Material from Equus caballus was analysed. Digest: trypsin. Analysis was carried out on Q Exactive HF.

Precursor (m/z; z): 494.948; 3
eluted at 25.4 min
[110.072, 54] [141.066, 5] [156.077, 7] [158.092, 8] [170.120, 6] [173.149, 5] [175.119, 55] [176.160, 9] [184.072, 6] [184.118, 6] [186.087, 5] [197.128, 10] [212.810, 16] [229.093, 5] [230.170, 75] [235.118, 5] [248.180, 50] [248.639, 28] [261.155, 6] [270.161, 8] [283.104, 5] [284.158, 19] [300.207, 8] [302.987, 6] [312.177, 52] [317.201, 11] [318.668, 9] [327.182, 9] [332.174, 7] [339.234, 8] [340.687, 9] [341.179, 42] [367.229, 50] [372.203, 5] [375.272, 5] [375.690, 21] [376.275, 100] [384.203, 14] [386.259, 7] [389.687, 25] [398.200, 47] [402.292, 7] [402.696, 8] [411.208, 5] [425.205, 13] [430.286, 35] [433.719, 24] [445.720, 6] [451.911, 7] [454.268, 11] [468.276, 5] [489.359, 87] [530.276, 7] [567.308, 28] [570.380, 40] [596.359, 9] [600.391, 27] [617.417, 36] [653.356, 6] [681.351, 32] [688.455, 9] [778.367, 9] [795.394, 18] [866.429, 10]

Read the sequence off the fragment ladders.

The uncharged mass of the precursor at m/z 494.948 (3+) is 1481.822 Da.

The y series goes from the C-terminus, and its starting value is water plus a proton (19.018):
y1 376.275: +357.257 = K(+229.16)
y2 489.359: +113.084 = L/I
y3 617.417: +128.058 = Q
y4 688.455: +71.038 = A
The last y ion falls 794.37 short of MH+, which corresponds to residues not identified by this step

Start at 1.007 (a proton) and follow the b series from the N-terminus:
b1 367.229: +366.222 = H with the terminal +229.16
b3 567.308: +200.079 = a gap consistent with A + E, or C + P
b4 681.351: +114.043 = N
b5 795.394: +114.043 = N
b6 866.429: +71.035 = A
The whole peptide (MH+ - H2O) lies 598.39 above the last b ion, matching residues not identified by this step

Result: [TMT6plex]-H[gap 200.079]NNAQLK[TMT6plex], incomplete where a mass is shown. Any L could be I.

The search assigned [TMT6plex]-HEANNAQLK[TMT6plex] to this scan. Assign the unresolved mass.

200.079 Da is EA, whose residues add up to 200.080.
Whole peptide: calculated 1481.836 Da, measured 1481.822.

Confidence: 0.99
What each peak is: 376.275 y1+ +K[TMT6plex], 489.359 y2+ +L, 617.417 y3+ +Q, 688.455 y4+ +A, 367.229 b1+ +[TMT6plex]-H, 184.118 b1++, 248.639 b2++ +E, 567.308 b3+ +A, 284.158 b3++, 681.351 b4+ +N, 341.179 b4++, 795.394 b5+ +N, 398.200 b5++, 866.429 b6+ +A, 433.719 b6++, 600.391 y3-NH3+, 332.174 b4-H2O++, 778.367 b5-NH3+, 389.687 b5-NH3++, 425.205 b6-NH3++, 339.234 a1+, 468.276 a2+, 653.356 a4+, 158.092 int. AN-CO, 186.087 int. AN, 229.093 int. NN, 110.072 Imm-H, 230.170 tag ion